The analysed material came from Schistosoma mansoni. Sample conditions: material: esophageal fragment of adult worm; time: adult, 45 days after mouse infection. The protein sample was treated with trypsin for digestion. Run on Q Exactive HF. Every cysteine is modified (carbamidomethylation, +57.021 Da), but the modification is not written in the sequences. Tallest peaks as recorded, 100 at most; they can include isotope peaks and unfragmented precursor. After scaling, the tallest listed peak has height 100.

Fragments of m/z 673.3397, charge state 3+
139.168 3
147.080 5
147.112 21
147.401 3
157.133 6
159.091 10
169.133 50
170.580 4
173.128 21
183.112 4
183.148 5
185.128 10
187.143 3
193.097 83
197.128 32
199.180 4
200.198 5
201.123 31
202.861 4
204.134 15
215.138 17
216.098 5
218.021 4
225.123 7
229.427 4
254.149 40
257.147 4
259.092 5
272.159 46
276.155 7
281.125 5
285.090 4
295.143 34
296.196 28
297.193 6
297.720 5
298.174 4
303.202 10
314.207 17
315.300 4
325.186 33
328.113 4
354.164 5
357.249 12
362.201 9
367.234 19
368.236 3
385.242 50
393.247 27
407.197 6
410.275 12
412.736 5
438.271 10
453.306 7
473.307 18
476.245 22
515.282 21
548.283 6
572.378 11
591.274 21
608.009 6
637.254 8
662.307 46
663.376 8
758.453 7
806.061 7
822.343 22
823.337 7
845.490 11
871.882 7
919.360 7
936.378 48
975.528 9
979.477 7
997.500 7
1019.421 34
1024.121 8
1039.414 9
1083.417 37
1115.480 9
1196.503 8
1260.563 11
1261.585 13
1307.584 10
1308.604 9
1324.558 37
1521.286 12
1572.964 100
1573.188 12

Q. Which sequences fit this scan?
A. ISLALPVGAIM[+15.9949]NCADNSGAK (confidence 0.98)

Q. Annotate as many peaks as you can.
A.
ion	m/z
y1	147.112
a2	173.128
b2-H2O	183.112
b2	201.123
internal SGA	216.098
internal PVG	254.149
internal SLA	272.159
b3-H2O	296.196
b3	314.207
internal PVGA	325.186
a4	357.249
y4	362.201
b4-H2O	367.234
b4-H2O isotope	368.236
b4	385.242
internal PVGAI	438.271
y5	476.245
y6	591.274
y7	662.307
y8	822.343
y9-NH3	919.360
y9	936.378
y10-CH4SO	1019.421
y10	1083.417
y11	1196.503
y13-CH4SO	1260.563
y13	1324.558